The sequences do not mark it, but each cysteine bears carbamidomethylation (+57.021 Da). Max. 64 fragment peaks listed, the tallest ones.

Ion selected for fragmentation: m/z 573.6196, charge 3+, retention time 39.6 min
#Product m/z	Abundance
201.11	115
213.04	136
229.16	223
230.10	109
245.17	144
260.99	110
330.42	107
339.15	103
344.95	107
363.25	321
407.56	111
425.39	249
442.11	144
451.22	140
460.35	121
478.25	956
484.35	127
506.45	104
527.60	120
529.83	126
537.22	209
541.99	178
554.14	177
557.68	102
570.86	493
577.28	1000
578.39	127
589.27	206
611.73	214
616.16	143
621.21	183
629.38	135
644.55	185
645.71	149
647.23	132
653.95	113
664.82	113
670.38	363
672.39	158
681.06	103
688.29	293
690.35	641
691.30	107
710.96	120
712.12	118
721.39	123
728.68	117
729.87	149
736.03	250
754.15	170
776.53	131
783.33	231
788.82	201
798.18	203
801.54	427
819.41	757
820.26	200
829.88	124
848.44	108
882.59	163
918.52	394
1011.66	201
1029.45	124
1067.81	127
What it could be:
* ETNDEVLVELVDTSR (near certain)
Modifications: none
Molecular formula: C71H119N19O30
Theoretical neutral mass: 1717.8370 Da
Bond coverage: 8 of 14
Organism: Caenorhabditis elegans
Measured neutral mass: 1717.837 Da
Order taken from the database: E1-E5, T13-R15
Matched peaks: {"363.25": "y3", "478.25": "y4", "577.28": "y5", "690.35": "y6", "819.41": "y7", "918.52": "y8", "589.27": "b5", "688.29": "b6", "1029.45": "b9", "245.17": "y2-NH3", "672.39": "y6-H2O", "783.33": "b7-H2O", "506.45": "b9-H2O++", "578.39": "y5 isotope", "691.30": "y6 isotope", "820.26": "y7 isotope"}

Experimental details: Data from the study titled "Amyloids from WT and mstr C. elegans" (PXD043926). Biological source: Caenorhabditis elegans. Sample conditions: strain: N2; genotype: wild type; material: whole worms; time: young adult; extract: amyloid enrichment (water-recovered, NaCl-precipitated insoluble fraction). The sample was digested using trypsin. Measured on Orbitrap Fusion Lumos (HCD). Fragment m/z values are accurate only to about 0.5.